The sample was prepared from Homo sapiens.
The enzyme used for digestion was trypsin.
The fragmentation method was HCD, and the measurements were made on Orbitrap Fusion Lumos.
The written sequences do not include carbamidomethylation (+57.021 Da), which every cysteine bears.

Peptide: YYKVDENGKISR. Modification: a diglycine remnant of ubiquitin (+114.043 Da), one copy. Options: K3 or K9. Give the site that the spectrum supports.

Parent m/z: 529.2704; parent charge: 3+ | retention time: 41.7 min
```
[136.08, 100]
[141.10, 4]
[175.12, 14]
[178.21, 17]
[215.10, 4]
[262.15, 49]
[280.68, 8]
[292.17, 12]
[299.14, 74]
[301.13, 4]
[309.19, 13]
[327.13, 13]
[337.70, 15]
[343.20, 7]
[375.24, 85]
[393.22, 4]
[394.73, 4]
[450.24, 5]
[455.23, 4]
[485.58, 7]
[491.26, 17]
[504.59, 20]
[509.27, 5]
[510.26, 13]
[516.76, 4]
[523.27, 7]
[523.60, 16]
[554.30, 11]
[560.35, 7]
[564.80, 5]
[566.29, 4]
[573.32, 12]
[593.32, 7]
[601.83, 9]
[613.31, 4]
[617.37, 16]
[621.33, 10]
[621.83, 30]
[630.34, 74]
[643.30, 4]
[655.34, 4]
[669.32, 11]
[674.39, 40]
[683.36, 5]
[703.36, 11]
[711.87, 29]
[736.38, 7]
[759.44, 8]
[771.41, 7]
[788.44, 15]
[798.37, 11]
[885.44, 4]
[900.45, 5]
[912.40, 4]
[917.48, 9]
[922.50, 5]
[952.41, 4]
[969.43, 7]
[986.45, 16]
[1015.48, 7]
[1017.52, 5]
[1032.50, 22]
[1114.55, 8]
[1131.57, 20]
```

With the modification on K9 there is a fit to y4 at 617.37, y8 at 1032.50 and y9 at 1131.57; with it on K3 there is not. The peptide is YYKVDENGK[+114.0429]ISR; the site is K9.

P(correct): 99%
What each peak is: 136.08: imm Y | 175.12: y1 | 215.10: int(VD) | 262.15: y2 | 292.17: int(YK) | 299.14: a2 | 309.19: y4++ | 327.13: b2 | 337.70: y5++ | 343.20: int(KVD) | 375.24: y3 | 394.73: y6++ | 450.24: y7-H2O++ | 455.23: b3 | 516.76: y8++ | 523.27: p-H2O+++ | 523.60: p-NH3+++ | 554.30: b4 | 566.29: y9++ | 617.37: y4 | 621.33: y10-H2O++ | 621.83: y10-NH3++ | 630.34: y10++ | 669.32: b5 | 674.39: y5 | 703.36: y11-NH3++ | 711.87: y11++ | 771.41: y6-NH3 | 788.44: y6 | 798.37: b6 | 900.45: y7-NH3 | 912.40: b7 | 917.48: y7 | 969.43: b8 | 1015.48: y8-NH3 | 1032.50: y8 | 1114.55: y9-NH3 | 1131.57: y9